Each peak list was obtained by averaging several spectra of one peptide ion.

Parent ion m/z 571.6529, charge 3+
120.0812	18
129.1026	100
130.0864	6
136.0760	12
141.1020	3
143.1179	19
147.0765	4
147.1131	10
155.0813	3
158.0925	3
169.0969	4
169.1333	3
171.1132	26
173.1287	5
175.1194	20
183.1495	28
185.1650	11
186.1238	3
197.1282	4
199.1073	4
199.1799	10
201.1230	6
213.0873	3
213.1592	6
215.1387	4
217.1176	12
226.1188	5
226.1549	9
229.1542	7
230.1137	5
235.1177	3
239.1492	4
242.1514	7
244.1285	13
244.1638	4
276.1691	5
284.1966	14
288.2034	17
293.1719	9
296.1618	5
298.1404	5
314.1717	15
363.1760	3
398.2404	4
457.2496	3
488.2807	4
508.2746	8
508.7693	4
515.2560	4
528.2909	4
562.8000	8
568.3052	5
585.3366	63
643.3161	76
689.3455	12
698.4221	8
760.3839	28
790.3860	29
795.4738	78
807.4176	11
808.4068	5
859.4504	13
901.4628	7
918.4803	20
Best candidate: VRNSADFKPLPAEIR (99%)
Molecular formula: C76H125N23O22 | Theoretical neutral mass: 1711.9370 Da
Fragment matches: b2-NH3++ at 120.08, int PA-CO at 141.10, y1-NH3 at 158.09, int PA at 169.10, y1 at 175.12, int KP at 226.15, b2-NH3 at 239.15, int FK at 276.17, y2 at 288.20, y5++ at 293.17, int AEI-H2O at 296.16, int PAE at 298.14, int AEI at 314.17, y7++ at 398.24, b4 at 457.25, y4 at 488.28, b9++ at 508.27, b9++ M+1 at 508.77, b5 at 528.29, y5-NH3 at 568.31, y5 at 585.34, b6 at 643.32, y6 at 698.42, b7 at 790.39, y7 at 795.47, b8-NH3 at 901.46, b8 at 918.48

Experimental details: Sample: Escherichia coli. How were the ions fragmented? By HCD.